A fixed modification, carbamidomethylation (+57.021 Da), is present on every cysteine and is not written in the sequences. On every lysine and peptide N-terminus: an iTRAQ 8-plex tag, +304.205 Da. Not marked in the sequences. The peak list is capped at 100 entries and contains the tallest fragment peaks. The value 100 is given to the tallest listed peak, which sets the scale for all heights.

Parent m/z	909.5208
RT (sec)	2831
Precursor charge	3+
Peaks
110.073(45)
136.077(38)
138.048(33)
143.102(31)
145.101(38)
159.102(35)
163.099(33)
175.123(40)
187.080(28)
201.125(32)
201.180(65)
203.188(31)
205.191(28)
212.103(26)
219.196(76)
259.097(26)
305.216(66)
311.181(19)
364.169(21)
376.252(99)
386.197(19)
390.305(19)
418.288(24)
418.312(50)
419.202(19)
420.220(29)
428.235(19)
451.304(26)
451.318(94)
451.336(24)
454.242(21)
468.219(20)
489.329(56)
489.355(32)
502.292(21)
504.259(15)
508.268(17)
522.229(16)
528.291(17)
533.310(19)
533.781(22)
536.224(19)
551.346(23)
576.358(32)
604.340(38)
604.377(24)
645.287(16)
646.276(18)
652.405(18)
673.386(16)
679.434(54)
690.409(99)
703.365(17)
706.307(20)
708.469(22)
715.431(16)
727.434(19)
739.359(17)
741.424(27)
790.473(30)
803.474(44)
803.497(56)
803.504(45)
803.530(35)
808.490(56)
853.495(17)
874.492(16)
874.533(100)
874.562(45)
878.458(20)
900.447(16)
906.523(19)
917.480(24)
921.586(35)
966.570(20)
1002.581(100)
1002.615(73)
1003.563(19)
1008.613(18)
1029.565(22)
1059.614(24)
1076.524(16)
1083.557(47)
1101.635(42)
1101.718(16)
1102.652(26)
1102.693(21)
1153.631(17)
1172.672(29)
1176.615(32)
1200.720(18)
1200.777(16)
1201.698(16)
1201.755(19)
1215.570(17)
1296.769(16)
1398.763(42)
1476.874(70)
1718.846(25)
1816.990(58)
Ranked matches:
- AISNLAQVVQTSTTSIEVEK [very strong]
Calculated monoisotopic mass: 2725.5323 Da
Precursor mass error: +3.0 ppm
Intensity explained: 26%
Backbone bonds with an ion: 12 of 19
Protein: Uncharacterized protein (Ahy_B06g086129, A0A444YWT5)
Residues: 43-62
Taxon: Arachis hypogaea
Observed mass: 2725.541 Da
Order not shown by the fragments: T11-E17, V18-E19
Peak identities:
| m/z | ion |
|---|---|
| 451.32 | y1 |
| 679.43 | y3 |
| 1398.76 | y10 |
| 376.25 | b1 |
| 489.33 | b2 |
| 576.36 | b3 |
| 690.41 | b4 |
| 803.50 | b5 |
| 874.53 | b6 |
| 1002.58 | b7 |
| 1101.64 | b8 |
| 1200.72 | b9 |
| 790.47 | y4-H2O |
| 673.39 | b4-NH3 |

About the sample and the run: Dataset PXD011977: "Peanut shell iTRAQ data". Sample from Arachis hypogaea. Sample conditions: run type: fraction series; material: shell; extract: high-pH reversed-phase peptide fraction; itraq channels: mixed treatment conditions. Protein cleavage by trypsin. These spectra were measured on TripleTOF 5600.